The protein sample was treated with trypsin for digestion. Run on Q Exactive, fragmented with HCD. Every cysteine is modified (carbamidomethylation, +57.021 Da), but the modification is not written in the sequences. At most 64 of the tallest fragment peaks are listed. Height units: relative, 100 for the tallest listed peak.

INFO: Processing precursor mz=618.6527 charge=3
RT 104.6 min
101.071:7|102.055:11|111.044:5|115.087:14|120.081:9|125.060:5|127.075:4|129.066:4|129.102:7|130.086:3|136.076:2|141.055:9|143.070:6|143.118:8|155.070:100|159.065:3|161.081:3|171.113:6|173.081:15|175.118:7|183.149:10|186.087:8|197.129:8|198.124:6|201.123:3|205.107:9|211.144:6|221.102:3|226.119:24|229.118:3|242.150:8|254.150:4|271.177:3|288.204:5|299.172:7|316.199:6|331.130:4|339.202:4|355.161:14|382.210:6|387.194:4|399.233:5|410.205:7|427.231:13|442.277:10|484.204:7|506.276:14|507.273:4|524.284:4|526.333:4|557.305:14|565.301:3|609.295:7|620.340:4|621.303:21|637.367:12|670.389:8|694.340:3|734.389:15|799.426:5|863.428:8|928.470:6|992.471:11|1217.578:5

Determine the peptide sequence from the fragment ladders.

From precursor m/z 618.6527 and charge 3+, the neutral mass comes to 1852.936 Da.

Starting from water plus a proton (19.018), the y series reads from the C-terminus:
y1 175.118: +156.100 = R
y2 288.204: +113.086 = L/I
y4 506.276: +218.072 = maybe A + M(+15.99), or M + S; order not shown
y5 621.303: +115.027 = D
y6 734.389: +113.086 = L/I
y7 863.428: +129.039 = E
y8 992.471: +129.043 = E
y10 1217.578: +225.107 = maybe P + Q; order not shown
Spacing between the final y ion and MH+: 636.37 = unidentified residues

b series, read from the N-terminus, starting from a proton (1.007):
b? 129.066: +128.059 = maybe Q, or A + G; order not shown
b? 242.150: +113.084 = L/I
b? 299.172: +57.022 = G
b? 427.231: +128.059 = Q
b? 524.284: +97.053 = P
b? 637.367: +113.083 = L/I

Combined: [128.059]LGQPL[225.107]EELD[218.072]LR. These steps give only the mass of each gap. Each L may be isoleucine.

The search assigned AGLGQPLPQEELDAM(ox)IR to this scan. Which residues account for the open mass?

128.059 Da is AG, whose residues add up to 128.059.
225.107 Da is PQ, whose residues add up to 225.111.
218.072 Da is AM(ox), whose residues add up to 218.073.
The peptide's calculated mass is 1852.935 Da.

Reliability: almost certain, 99%
Assignments:
175.118: y1
288.204: y2
506.276: y4
621.303: y5
734.389: y6
863.428: y7
992.471: y8
1217.578: y10
609.295: y10(2+)
129.066: b2
242.150: b3
299.172: b4
427.231: b5
524.284: b6
637.367: b7
271.177: y2-17
442.277: y4-64
557.305: y5-64
670.389: y6-64
928.470: y8-64
410.205: b5-17
620.340: b7-17
101.071: a2
399.233: a5
339.202: internal QPL
355.161: internal PQE
484.204: internal PQEE
565.301: internal PLPQE
694.340: internal PLPQEE
102.055: immonium E